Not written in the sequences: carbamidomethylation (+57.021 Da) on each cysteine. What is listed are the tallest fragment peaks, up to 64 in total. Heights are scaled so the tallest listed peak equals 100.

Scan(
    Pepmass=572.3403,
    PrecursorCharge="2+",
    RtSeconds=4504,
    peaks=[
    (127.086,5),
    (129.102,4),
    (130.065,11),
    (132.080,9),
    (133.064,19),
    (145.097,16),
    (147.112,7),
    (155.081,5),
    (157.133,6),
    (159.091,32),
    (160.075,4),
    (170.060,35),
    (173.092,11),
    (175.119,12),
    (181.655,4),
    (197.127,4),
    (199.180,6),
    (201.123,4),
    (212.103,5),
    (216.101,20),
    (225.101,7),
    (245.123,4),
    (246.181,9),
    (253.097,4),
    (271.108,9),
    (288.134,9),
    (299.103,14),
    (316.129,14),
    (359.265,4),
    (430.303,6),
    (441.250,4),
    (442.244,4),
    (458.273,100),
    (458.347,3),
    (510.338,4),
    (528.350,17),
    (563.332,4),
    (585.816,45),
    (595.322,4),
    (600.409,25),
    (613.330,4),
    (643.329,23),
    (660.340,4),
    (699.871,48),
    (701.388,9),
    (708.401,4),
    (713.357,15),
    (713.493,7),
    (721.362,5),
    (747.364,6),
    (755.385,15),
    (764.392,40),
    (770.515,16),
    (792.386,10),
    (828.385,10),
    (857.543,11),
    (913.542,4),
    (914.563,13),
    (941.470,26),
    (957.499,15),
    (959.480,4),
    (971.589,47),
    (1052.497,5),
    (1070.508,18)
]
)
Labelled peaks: 129.102 (y1-H2O), 145.097 (a2), 147.112 (y1), 155.081 (b2-H2O), 173.092 (b2), 212.103 (b3-H2O), 246.181 (y2), 359.265 (y3), 430.303 (y4), 563.332 (precursor-H2O^2), 600.409 (y6), 713.493 (y7), 770.515 (y8), 857.543 (y9), 914.563 (y10), 971.589 (y11)
Proposed peptides: {"ATGGSGLGLAIVK": "near certain"}
Mods: none
Chemical formula: C50H90N14O16
Calculated mass: 1142.6659 Da
Error: +0.1 ppm
Intensity explained: 22%
Bonds covered: 10 of 12
Precursor neutral mass: 1142.666 Da
Residues whose order the peaks leave open: A1-T2, G8-L9

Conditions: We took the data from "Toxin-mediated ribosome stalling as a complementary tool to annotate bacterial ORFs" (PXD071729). Derived from Mycobacterium tuberculosis H37Rv. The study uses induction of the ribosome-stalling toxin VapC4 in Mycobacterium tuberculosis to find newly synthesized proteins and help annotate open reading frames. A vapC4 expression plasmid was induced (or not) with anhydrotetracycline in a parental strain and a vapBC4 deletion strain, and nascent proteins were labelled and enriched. The peptides result from digestion with trypsin. Instrument for these spectra: Orbitrap Eclipse.